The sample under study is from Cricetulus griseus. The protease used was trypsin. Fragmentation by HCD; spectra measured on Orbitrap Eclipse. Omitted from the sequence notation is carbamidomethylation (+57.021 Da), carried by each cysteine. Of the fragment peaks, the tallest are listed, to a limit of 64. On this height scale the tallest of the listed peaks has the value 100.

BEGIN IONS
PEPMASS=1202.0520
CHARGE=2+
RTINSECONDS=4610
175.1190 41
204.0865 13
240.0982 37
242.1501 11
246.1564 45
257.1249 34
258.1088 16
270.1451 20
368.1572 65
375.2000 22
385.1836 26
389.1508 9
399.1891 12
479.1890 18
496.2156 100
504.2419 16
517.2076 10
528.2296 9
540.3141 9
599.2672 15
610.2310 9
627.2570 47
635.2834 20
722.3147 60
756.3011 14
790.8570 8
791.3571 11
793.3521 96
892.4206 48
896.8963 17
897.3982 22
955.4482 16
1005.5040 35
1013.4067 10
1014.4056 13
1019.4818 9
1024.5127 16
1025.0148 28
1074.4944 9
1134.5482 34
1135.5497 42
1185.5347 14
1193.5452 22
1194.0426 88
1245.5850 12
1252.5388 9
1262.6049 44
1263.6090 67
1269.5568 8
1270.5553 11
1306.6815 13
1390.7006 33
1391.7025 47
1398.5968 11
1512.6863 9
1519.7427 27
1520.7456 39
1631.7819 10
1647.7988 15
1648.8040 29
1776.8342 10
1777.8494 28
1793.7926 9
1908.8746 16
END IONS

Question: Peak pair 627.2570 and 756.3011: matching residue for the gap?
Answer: Peak-to-peak difference 129.0441; matches glutamate (E), residue mass 129.0426.

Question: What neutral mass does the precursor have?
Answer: 2402.089 Da, where the mass equals 2 times (m/z − 1.00728).

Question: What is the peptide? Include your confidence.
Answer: [-17.0265]-QQQQMEQEKQELVASMEEAR
P(correct): 0.99
Lower-ranked matches: none close

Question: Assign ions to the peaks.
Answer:
- 496.2156: b4
- 793.3521: y7
- 1263.6090: y11 13C
- 368.1572: b3
- 722.3147: y6
- 892.4206: y8
- 627.2570: b5
- 1391.7025: y12 13C
- 246.1564: y2
- 1262.6049: y11
- 1135.5497: y10 13C
- 175.1190: y1
- 1520.7456: y13 13C
- 240.0982: b2
- 1005.5040: y9
- 1134.5482: y10
- 257.1249: internal-QQ
- 1390.7006: y12
- 1648.8040: y14 13C
- 1519.7427: y13
- 385.1836: internal-QQQ
- 375.2000: y3
- 1193.5452: parent-17^2
- 635.2834: y5
- 479.1890: b4-17
- 258.1088: internal-EQ
- 504.2419: y4
- 1647.7988: y14
- 756.3011: b6
- 1014.4056: b8 13C
- 1245.5850: y11-17
- 1398.5968: b11
- 1270.5553: b10 13C
- 1013.4067: b8
- 1776.8342: y15
- 517.2076: internal-QQME
- 610.2310: b5-17
- 389.1508: internal-QME
- 1252.5388: b10-17
- 1269.5568: b10